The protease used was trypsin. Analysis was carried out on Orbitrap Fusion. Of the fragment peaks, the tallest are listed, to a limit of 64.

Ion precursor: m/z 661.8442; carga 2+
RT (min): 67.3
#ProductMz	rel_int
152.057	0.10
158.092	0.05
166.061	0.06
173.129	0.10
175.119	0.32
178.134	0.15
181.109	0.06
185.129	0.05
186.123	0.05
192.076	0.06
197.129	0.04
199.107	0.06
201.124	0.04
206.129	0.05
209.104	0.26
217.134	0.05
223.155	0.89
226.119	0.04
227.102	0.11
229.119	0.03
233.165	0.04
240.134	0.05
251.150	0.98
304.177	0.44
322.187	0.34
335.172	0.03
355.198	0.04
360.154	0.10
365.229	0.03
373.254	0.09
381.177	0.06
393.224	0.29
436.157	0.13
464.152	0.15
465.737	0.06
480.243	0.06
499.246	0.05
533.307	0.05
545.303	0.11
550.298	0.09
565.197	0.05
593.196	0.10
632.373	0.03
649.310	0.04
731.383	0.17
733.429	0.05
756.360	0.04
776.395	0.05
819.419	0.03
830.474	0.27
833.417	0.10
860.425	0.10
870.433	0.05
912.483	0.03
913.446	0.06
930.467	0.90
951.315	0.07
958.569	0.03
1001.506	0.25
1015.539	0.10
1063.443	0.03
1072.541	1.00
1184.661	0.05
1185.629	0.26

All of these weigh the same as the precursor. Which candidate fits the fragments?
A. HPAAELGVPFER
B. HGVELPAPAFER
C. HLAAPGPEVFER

Final answer: C, HLAAPGPEVFER. Ion matches (b and y): 2 for A, 2 for B and 12 for C.

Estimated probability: 0.99
Fragment assignments: 158.092 -> y1-17 | 175.119 -> y1 | 185.129 -> int. LA | 199.107 -> int. PE-28 | 201.124 -> int. EV-28 | 223.155 -> a2 | 226.119 -> int. APG | 227.102 -> int. PE | 229.119 -> int. EV | 240.134 -> int. AAP | 251.150 -> b2 | 304.177 -> b3-18 | 322.187 -> b3 | 365.229 -> a4 | 381.177 -> int. PGPE | 393.224 -> b4 | 465.737 -> y8^2 | 480.243 -> int. PGPEV | 550.298 -> y4 | 776.395 -> y6 | 833.417 -> y7 | 913.446 -> y8-17 | 930.467 -> y8 | 1001.506 -> y9 | 1072.541 -> y10 | 1185.629 -> y11